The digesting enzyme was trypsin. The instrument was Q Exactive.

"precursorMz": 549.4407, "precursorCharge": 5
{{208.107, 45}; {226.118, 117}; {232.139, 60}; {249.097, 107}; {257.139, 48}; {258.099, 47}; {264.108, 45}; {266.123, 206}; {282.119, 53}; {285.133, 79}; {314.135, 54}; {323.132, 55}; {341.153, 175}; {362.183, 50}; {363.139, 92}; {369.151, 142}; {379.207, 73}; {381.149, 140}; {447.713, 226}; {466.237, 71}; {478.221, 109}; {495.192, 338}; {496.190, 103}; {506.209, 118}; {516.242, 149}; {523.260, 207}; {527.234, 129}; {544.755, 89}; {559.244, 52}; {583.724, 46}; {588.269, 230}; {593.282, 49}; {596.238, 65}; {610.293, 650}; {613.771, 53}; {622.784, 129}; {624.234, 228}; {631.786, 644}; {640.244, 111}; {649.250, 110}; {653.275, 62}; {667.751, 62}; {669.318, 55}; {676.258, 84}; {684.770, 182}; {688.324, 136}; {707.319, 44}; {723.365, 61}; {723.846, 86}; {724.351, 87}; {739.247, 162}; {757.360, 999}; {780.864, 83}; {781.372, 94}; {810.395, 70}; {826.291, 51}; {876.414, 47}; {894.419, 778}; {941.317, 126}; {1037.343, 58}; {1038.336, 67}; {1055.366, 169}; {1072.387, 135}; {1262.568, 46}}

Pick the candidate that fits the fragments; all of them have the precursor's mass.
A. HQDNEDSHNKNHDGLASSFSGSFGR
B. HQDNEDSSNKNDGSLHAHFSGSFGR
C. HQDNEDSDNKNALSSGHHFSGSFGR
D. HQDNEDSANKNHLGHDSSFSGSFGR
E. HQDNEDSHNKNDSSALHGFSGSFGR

C, which is HQDNEDSDNKNALSSGHHFSGSFGR.

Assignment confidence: 0.99
Annotated peaks:
232.139 → y2
249.097 → b2-NH3
257.139 → internal-HF-CO
264.108 → internal-SGH-H2O
266.123 → b2
282.119 → internal-SGH
285.133 → internal-HF
362.183 → y3-NH3
363.139 → b3-H2O
369.151 → internal-SSGH
379.207 → y3
381.149 → b3
447.713 → y8²⁺
466.237 → y4
495.192 → b4
516.242 → y9²⁺
523.260 → y5
544.755 → y10²⁺
583.724 → b10-NH3²⁺
588.269 → y11²⁺
596.238 → a5
610.293 → y6
622.784 → y12-H2O²⁺
624.234 → b5
631.786 → y12²⁺
640.244 → b11-H2O²⁺
649.250 → b11²⁺
676.258 → b12-NH3²⁺
684.770 → b12²⁺
688.324 → y13²⁺
707.319 → y20³⁺
723.846 → y14²⁺
724.351 → y14²⁺ isotope
757.360 → y7
780.864 → y15²⁺
781.372 → y15²⁺ isotope
826.291 → b7
876.414 → y8-H2O
894.419 → y8
941.317 → b8
1037.343 → b9-H2O
1038.336 → b9-NH3
1055.366 → b9
1262.568 → y12